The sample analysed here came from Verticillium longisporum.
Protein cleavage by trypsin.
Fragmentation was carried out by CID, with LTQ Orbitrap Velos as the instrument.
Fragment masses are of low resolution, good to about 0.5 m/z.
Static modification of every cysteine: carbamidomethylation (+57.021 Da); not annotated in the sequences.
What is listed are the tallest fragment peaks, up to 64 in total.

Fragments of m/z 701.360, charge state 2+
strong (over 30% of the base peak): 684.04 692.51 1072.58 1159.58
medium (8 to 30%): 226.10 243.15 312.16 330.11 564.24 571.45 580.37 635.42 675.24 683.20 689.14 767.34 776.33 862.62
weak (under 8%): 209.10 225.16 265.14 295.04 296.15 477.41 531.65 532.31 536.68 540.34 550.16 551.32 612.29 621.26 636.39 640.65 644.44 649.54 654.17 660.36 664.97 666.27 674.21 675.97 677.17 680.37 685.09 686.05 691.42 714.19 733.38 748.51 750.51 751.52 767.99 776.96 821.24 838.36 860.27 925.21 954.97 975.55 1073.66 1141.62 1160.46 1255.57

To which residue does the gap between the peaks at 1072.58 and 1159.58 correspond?
The two peaks differ by 87.00; this matches serine (S), residue mass 87.03.

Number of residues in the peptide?
Its length is 13 residues.

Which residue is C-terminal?
The residue is lysine (K).

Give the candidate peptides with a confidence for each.
NQSPINLASSGWK
Confidence in the match: 99%

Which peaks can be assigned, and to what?
  564.24 y5+
  748.51 y7+ +LA
  975.55 y9+ +IN
  1072.58 y10+ +P
  1159.58 y11+ +S
  580.37 y11++
  644.44 y12++ +Q
  243.15 b2+ +NQ
  330.11 b3+ +S
  540.34 b5+ +PI
  654.17 b6+ +N
  767.34 b7+ +L
  838.36 b8+ +A
  1255.57 b12+
  1141.62 y11-H2O+
  571.45 y11-H2O++
  225.16 b2-H2O+
  226.10 b2-NH3+
  312.16 b3-H2O+
  635.42 y6+ or y12-H2O++
  692.51 precursor-H2O++
  1073.66 y10+ isotope
  1160.46 y11+ isotope

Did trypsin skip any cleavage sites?
Zero missed sites.

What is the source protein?
Carbonic anhydrase (BN1708_001421, A0A0G4MTT0), residues 71 to 83 (not unique: other genes encoding it, 1).